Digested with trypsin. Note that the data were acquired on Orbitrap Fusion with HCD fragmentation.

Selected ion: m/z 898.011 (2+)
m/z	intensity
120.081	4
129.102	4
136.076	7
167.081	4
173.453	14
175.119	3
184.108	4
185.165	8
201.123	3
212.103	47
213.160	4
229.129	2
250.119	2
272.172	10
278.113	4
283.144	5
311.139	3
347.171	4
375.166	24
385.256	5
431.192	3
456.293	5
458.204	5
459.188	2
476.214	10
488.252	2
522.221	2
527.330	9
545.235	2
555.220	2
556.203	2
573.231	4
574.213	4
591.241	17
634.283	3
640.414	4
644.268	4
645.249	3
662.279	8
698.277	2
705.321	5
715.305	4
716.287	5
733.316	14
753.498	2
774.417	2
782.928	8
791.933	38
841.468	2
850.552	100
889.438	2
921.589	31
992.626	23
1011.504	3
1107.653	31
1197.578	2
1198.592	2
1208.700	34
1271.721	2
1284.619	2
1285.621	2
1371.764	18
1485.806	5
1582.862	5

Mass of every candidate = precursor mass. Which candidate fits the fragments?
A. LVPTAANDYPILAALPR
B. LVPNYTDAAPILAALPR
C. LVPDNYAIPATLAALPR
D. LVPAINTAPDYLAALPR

B fits best. Ion matches (b and y): 13 for A, 18 for B, 11 for C and 11 for D.

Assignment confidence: 0.99
Labelled peaks:
- 850.552: y8
- 212.103: internal PN
- 791.933: y15(2+)
- 1208.700: y12
- 1107.653: y11
- 921.589: y9
- 375.166: internal PNY
- 992.626: y10
- 1371.764: y13
- 591.241: internal PNYTD
- 272.172: y2
- 476.214: internal PNYT
- 527.330: y5
- 185.165: a2
- 782.928: y15-18(2+)
- 662.279: internal PNYTDA
- 136.076: immonium Y
- 1582.862: y15
- 456.293: y4
- 385.256: y3
- 1485.806: y14
- 640.414: y6
- 213.160: b2
- 278.113: internal NY
- 184.108: internal PN-28
- 175.119: y1
- 753.498: y7
- 250.119: internal NY-28
- 841.468: y16(2+)